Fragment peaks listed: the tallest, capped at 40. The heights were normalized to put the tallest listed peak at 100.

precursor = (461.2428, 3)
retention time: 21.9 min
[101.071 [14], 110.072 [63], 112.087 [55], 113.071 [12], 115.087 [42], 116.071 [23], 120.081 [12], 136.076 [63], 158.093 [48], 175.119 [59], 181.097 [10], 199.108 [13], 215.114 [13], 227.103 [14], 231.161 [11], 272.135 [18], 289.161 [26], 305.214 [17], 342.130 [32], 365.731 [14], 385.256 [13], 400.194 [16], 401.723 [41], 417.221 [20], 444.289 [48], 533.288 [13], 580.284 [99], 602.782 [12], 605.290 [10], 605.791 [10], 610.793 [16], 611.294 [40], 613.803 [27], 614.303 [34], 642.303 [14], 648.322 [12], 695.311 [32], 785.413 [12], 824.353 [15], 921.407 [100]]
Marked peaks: 101.071 = immonium Q | 112.087 = immonium R-NH3 | 136.076 = immonium Y | 158.093 = y1-NH3 | 175.119 = y1 | 199.108 = int(PE-CO) | 215.114 = y2-NH3 | 227.103 = int(PE) | 231.161 = b1^2+ | 272.135 = y3-NH3 | 289.161 = y3 | 305.214 = whole tag | 342.130 = int(PED) | 400.194 = y4-NH3 | 401.723 = b4^2+ | 417.221 = y4 | 580.284 = y5 | 695.311 = y6 | 785.413 = b4-NH3 | 824.353 = y7 | 921.407 = y8
Top candidate: [TMTpro]-RPEDYQGGR
Reliability: secure
Not ruled out: none
Formula: C52[13C]7H93N17[15N]2O19
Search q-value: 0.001
Species: Homo sapiens
Measured neutral mass: 1380.707 Da
Specificity: one end was not made by the enzyme
Residues the ladder does not order: none

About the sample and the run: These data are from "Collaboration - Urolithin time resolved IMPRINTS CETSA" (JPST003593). Sample: Homo sapiens. Conditions of this sample: strain: HEK293; material: cells; fraction: 2. Digested with trypsin. Measured on Q Exactive (HCD).